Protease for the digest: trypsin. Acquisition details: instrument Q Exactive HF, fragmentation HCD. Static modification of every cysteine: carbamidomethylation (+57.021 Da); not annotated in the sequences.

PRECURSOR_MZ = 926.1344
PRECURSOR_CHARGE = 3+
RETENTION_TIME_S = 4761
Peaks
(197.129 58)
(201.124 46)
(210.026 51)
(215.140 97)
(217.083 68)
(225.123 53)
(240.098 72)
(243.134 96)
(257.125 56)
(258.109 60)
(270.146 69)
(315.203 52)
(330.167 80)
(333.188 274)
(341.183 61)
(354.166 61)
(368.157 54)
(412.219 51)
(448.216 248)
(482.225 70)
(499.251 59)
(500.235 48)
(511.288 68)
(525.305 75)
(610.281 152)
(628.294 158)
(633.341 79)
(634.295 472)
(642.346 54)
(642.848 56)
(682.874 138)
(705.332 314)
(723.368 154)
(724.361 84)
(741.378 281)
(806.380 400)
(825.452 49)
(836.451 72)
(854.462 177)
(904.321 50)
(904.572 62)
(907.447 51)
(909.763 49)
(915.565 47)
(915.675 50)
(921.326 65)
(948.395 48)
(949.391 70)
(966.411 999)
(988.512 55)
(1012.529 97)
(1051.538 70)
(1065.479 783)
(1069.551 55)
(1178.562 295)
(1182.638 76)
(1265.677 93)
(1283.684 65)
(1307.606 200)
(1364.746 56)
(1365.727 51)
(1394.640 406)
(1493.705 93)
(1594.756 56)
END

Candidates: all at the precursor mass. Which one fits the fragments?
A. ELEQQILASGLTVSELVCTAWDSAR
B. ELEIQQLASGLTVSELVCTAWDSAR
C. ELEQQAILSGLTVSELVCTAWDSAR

Answer: A
Matches among the b and y ions: 21 for A, 19 for B and 19 for C.

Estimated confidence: almost certain
Peaks accounted for: y8+ = 966.411 | y9+ = 1065.479 | y5+ = 634.295 | y12+ = 1394.640 | y7+ = 806.380 | y6+ = 705.332 | y10+ = 1178.562 | b6+ = 741.378 | y3+ = 333.188 | y4+ = 448.216 | y11+ = 1307.606 | b7+ = 854.462 | b5+ = 628.294 | b6-H2O+ = 723.368 | b5-H2O+ = 610.281 | a2+ = 215.140 | b9+ = 1012.529 | b2+ = 243.134 | y13+ = 1493.705 | b12-H2O+ = 1265.677 | int(SEL) = 330.167 | b11+ = 1182.638 | int(EQ-H2O) = 240.098 | b7-H2O+ = 836.451 | y8-NH3+ = 949.391 | b10-H2O+ = 1051.538 | b4-H2O+ = 482.225 | int(SE) = 217.083 | b12+ = 1283.684 | b3-H2O+ = 354.166 | int(EQ) = 258.109 | int(LEQQ) = 499.251 | b13-H2O+ = 1364.746 | int(QQ) = 257.125 | y14+ = 1594.756 | b10+ = 1069.551 | b2-H2O+ = 225.123 | b13-NH3+ = 1365.727 | b4+ = 500.235 | y8-H2O+ = 948.395 | int(TV) = 201.124